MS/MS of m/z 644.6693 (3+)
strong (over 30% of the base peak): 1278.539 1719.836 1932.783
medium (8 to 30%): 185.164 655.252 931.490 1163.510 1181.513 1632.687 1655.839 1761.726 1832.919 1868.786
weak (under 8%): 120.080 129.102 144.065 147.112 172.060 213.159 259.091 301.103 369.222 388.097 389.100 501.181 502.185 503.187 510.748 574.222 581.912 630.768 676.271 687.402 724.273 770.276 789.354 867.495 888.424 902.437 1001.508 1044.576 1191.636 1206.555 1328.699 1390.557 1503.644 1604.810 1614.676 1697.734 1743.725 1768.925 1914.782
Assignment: VLDFEHFLPM(+15.99)LQT(+27.99)VAK 85%
Modified residues: oxidation on M10 and formylation on T13
Error: -0.1 ppm
Intensity explained: 29%
Bond coverage: 9 of 15
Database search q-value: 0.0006
From protein: Myosin light polypeptide 6 (Myl6, Q60605)
Protein positions: 64-79
Neutral mass: 1930.986 Da
Residues the ladder does not order: F4-E5, P9-M10, L11-A15
Annotated peaks: {"120.08": "imm(F)", "129.10": "y1-18", "147.11": "y1", "185.16": "a2", "213.16": "b2", "687.40": "y6", "867.50": "y8-64", "888.42": "b7", "931.49": "y8", "1001.51": "b8", "1044.58": "y9", "1191.64": "y10", "1328.70": "y11", "1604.81": "y13", "1655.84": "y14-64", "1719.84": "y14", "1768.93": "y15-64", "1832.92": "y15"}

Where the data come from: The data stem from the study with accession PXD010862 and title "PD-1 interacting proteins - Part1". The sample was sourced from Mus musculus. The study identifies proteins interacting with the coinhibitory receptor PD-1 in primary mouse CD4+ effector T cells by affinity purification of endogenously Twin-Strep-tagged PD-1 followed by mass spectrometry. Cells from PD-1-OST knock-in mice and from wild-type control mice were left unstimulated or treated with pervanadate for 2, 5 or 15 min, in three independent biological replicates. Sample conditions: material: CD4+ effector T cells; extract: Strep-Tactin affinity purification of PD-1 complexes. The enzyme used for digestion was trypsin. The mass spectrometer was Orbitrap Fusion Lumos. Peaks come from MaxQuant's processed lists, in which most multiply charged fragments are given as 1+.